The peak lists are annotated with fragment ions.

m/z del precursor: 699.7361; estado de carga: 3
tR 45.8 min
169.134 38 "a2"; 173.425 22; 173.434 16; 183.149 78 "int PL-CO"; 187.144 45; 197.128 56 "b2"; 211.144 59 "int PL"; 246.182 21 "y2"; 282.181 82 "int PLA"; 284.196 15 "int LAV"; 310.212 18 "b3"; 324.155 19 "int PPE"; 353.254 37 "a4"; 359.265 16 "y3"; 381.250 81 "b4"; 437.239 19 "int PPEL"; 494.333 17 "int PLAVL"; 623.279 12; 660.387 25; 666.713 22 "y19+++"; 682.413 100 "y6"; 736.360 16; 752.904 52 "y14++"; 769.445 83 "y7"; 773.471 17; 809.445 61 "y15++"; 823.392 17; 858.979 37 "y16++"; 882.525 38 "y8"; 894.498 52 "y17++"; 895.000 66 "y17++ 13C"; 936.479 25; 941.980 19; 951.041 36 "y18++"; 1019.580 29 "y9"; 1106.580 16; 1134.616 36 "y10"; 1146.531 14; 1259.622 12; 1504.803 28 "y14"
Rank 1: VPLAVLGAEIDHLSPPELVK
Estimated probability: 75%
Not ruled out: VPIAVLGAEIDHLSPPELVK 20%
The sequence fits with Ile and with Leu.

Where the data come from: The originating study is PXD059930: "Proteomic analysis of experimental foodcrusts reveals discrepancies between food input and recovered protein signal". Protein digestion was performed with trypsin. Measured on Orbitrap Fusion (HCD).